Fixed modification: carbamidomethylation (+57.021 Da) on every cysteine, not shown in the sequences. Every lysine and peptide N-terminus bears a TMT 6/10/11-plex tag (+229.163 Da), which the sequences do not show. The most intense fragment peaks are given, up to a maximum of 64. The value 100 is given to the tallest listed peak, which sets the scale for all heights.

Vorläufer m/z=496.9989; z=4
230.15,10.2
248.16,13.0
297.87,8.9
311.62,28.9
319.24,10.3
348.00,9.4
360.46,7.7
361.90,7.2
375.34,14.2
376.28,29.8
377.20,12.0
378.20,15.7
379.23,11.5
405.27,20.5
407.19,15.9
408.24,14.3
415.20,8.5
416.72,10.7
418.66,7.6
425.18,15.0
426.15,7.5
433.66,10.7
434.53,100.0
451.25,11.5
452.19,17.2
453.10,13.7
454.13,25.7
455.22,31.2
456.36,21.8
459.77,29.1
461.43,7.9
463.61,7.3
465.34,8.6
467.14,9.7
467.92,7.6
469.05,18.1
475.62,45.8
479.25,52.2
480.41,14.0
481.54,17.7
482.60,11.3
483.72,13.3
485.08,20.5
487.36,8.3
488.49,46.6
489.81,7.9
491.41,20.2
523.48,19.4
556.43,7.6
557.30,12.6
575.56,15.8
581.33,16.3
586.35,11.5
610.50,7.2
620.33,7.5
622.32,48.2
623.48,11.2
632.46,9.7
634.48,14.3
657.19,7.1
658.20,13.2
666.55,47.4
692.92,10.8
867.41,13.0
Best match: LNQHNHFFHFDGSR (0.70); anything else (0.30)
Observed mass: 1983.966 Da
Assignments: {"319.24": "y3", "434.53": "y4", "581.33": "y5", "632.46": "y10^2", "361.90": "b4^2", "418.66": "b5^2", "487.36": "b6^2", "634.48": "b8^2", "556.43": "b11^3", "557.30": "a3", "575.56": "y9^2 or b12^3"}

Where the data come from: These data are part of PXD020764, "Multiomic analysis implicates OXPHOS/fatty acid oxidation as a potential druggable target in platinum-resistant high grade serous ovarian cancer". This one is from Homo sapiens. Sample details: material: cells; health: high grade serous ovarian cancer; extract: acetyl-lysine peptide enrichment (acetylome); multiplexed conditions: cell line pairs (platinum-sensitive and resistant), carboplatin 8 h, 24 h or vehicle, plus bridge channel. Proteolytic enzyme: trypsin. Data were collected with CID fragmentation on Orbitrap Fusion. Fragments were measured at unit resolution, so match them within 0.5 m/z.